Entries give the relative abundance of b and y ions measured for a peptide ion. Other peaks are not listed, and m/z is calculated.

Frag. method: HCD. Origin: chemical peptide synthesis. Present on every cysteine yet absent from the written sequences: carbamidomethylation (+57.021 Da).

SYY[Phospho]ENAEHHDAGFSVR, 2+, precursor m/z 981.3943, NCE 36
(175.119 40.0) y1
(251.103 18.0) b2
(361.219 8.0) y3
(444.720 12.0) y8^2
(494.132 44.0) b3
(513.249 10.0) y9^2
(565.309 31.0) y5
(577.771 6.0) y10^2
(623.175 20.0) b4
(636.346 100.0) y6
(670.311 7.0) y12^2
(737.218 7.0) b5
(751.373 72.0) y7
(808.255 8.0) b6
(856.347 10.0) y14^2
(888.432 85.0) y8
(1025.491 73.0) y9
(1074.356 8.0) b8
(1154.534 28.0) y10
(1225.571 9.0) y11
(1326.442 6.0) b10
(1339.614 9.0) y12

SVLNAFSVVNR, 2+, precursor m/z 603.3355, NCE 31
(175.119 9.0) y1
(187.108 63.0) b2
(289.162 9.0) y2
(300.192 12.0) b3
(361.203 1.0) y6^2
(388.230 19.0) y3
(414.235 5.0) b4
(485.272 13.0) b5
(487.299 16.0) y4
(510.285 1.0) y9^2
(574.331 78.0) y5
(721.399 100.0) y6
(792.436 68.0) y7
(906.479 98.0) y8
(1019.563 52.0) y9
(1031.552 1.0) b10

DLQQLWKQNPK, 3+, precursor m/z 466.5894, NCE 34
(147.113 100.0) y1
(229.118 35.0) b2
(244.166 100.0) y2
(307.685 10.0) y5^2
(357.177 5.0) b3
(358.208 30.0) y3
(400.724 35.0) y6^2
(457.266 35.0) y7^2
(486.267 45.0) y4
(521.296 25.0) y8^2
(577.801 25.0) b9^2
(585.325 45.0) y9^2
(614.362 70.0) y5
(626.328 5.0) b10^2
(641.867 10.0) y10^2
(800.441 70.0) y6
(913.525 35.0) y7

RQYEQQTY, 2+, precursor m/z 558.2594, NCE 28
(182.081 51.0) y1
(283.129 55.0) y2
(285.167 10.0) b2
(289.140 4.0) b4^2
(353.169 21.0) b5^2
(411.187 4.0) y3
(417.199 15.0) b6^2
(448.230 20.0) b3
(467.723 44.0) b7^2
(539.246 1.0) y4
(577.273 51.0) b4
(705.331 65.0) b5
(833.390 100.0) b6
(934.438 42.0) b7

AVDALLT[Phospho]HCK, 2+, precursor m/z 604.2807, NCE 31
(147.113 13.0) y1
(171.113 75.0) b2
(286.140 100.0) b3
(307.143 39.0) y2
(357.177 59.0) b4
(444.202 47.0) y3
(461.714 17.0) y7^2
(519.228 26.0) y8^2
(568.762 5.0) y9^2
(625.216 12.0) y4
(738.300 17.0) y5
(851.385 20.0) y6
(922.422 28.0) y7
(1037.449 59.0) y8

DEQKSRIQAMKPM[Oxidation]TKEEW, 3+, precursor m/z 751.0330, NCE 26
(658.343 100.0) b11^2
(936.413 50.0) y7
(1024.001 25.0) b17^2

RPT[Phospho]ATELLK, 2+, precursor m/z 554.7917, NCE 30
(147.113 95.0) y1
(254.161 100.0) b2
(260.197 31.0) y2
(373.281 19.0) y3
(674.408 35.0) y6
(736.303 41.0) b6
(849.387 63.0) b7
(855.422 16.0) y7
(962.471 38.0) b8

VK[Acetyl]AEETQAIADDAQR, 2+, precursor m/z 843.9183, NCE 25
(175.119 7.0) y1
(270.181 85.0) b2
(303.178 6.0) y2
(341.218 36.0) b3
(374.215 12.0) y3
(470.261 22.0) b4
(489.242 14.0) y4
(599.304 17.0) b5
(604.269 27.0) y5
(675.306 100.0) y6
(700.351 11.0) b6
(709.331 3.0) y13^2
(788.390 47.0) y7
(794.384 16.0) y14^2
(828.410 15.0) b7
(859.427 49.0) y8
(899.447 27.0) b8
(987.485 32.0) y9
(1012.531 27.0) b9
(1083.568 8.0) b10
(1088.533 44.0) y10
(1198.595 4.0) b11
(1217.576 31.0) y11
(1313.622 2.0) b12
(1346.618 36.0) y12
(1384.659 2.0) b13
(1417.655 88.0) y13
(1512.718 3.0) b14

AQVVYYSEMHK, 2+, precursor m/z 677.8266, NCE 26
(147.113 4.0) y1
(200.103 100.0) b2
(284.172 8.0) y2
(299.171 73.0) b3
(398.240 21.0) b4
(415.212 5.0) y3
(479.210 4.0) y7^2
(528.745 5.0) y8^2
(544.255 3.0) y4
(561.303 7.0) b5
(578.279 24.0) y9^2
(631.287 16.0) y5
(642.308 5.0) y10^2
(724.366 2.0) b6
(794.350 35.0) y6
(957.413 80.0) y7
(1056.482 69.0) y8
(1155.550 52.0) y9
(1208.541 2.0) b10

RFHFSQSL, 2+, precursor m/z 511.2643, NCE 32
(110.071 2.0) H immonium
(132.102 24.0) y1
(219.134 36.0) y2
(294.656 25.0) b4^2
(304.177 11.0) b2
(338.172 49.0) b5^2
(347.193 10.0) y3
(402.201 39.0) b6^2
(434.225 2.0) y4
(441.236 100.0) b3
(445.717 28.0) b7^2
(588.304 50.0) b4
(675.336 46.0) b5
(718.352 2.0) y6
(803.395 34.0) b6
(890.427 8.0) b7

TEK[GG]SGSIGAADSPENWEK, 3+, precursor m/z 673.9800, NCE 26
(147.113 8.0) y1
(231.098 22.0) b2
(276.155 5.0) y2
(401.690 44.0) y6^2
(409.206 3.0) b7^2
(437.717 12.0) b8^2
(445.206 20.0) y7^2
(462.235 11.0) y3
(473.235 36.0) b3
(508.754 7.0) b10^2
(538.238 2.0) y9^2
(560.267 6.0) b4
(566.267 9.0) b11^2
(573.757 2.0) y10^2
(576.278 12.0) y4
(602.267 5.0) y11^2
(609.784 9.0) b12^2
(617.289 5.0) b5
(658.310 4.0) b13^2
(658.810 2.0) y12^2
(704.321 10.0) b6
(705.320 11.0) y5
(774.352 4.0) y15^2
(802.373 100.0) y6
(817.405 23.0) b7
(874.427 21.0) b8
(889.405 60.0) y7
(895.421 10.0) y16^2
(945.464 22.0) b9
(1004.432 86.0) y8
(1016.501 6.0) b10
(1075.469 41.0) y9
(1131.528 6.0) b11
(1146.506 10.0) y10
(1203.528 16.0) y11
(1218.560 6.0) b12